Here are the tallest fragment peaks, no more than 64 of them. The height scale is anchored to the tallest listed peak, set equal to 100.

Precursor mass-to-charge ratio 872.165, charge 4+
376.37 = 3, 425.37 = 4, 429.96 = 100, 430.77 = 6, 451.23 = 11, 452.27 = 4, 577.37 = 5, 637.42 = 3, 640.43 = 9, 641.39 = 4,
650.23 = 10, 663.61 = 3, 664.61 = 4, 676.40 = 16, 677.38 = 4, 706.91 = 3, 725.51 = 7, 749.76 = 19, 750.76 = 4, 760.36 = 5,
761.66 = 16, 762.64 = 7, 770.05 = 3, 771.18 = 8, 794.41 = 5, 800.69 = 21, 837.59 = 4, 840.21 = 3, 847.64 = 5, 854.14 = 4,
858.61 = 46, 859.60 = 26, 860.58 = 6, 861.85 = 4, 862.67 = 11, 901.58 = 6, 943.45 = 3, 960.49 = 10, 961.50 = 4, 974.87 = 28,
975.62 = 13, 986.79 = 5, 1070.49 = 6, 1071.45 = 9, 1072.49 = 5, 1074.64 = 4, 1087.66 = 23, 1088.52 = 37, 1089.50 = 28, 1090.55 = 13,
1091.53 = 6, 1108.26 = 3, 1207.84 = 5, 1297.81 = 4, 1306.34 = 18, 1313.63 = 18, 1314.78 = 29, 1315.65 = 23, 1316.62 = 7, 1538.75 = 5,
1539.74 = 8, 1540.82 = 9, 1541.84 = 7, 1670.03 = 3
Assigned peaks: y(1) +K[TMT6plex] 376.37 | y(3) +SN 577.37 | y(4) +S 664.61 | y(5) +P 761.66 | y(6) +P 858.61 | y(6)(2+) 429.96 | y(7) +Q 986.79 | y(12)(2+) 749.76 | y(16)(2+) 974.87 | b(8) 760.36 | b(10) +EA 960.49 | b(11) +Q 1088.52 | b(13) +PQ 1313.63 | b(15) +PQ 1538.75 | b(15)(2+) 770.05 | b(25)(2+) 1314.78 | b(10)-17 943.45 | b(11)-18 1070.49 | b(11)-17 1071.45 | y(5) isotope 762.64 | y(6) isotope 859.60 | b(10) isotope 961.50 | b(11)-17 isotope 1072.49 | b(11) isotope 1089.50
Rank 1: DGGGENTEEAQPQPQPQPQPQAQSQPPSSNK[TMT6plex] 0.90
PTMs: a TMT 6/10/11-plex tag on K31 | Elemental formula: C141[13C]4H226N43[15N]O56 | Theoretical neutral mass: 3484.6294 Da | Explained intensity: 58% | Bond coverage: 12 of 30 | Measured neutral mass: 3484.631 Da

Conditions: Species: Homo sapiens. Recorded for this sample: run type: fraction series; strain: Jurkat; material: cells; health: T-cell acute lymphoblastic leukemia cell line; time: 4 hours; tmt channels: vehicle (DMSO) x3, ALV1 1 µM, ALV2 1 µM; fraction: 21. Enzyme used for proteolysis: trypsin. The mass spectrometer used was Orbitrap Fusion Lumos, with CID as the fragmentation method. Fragment m/z values are accurate only to about 0.5.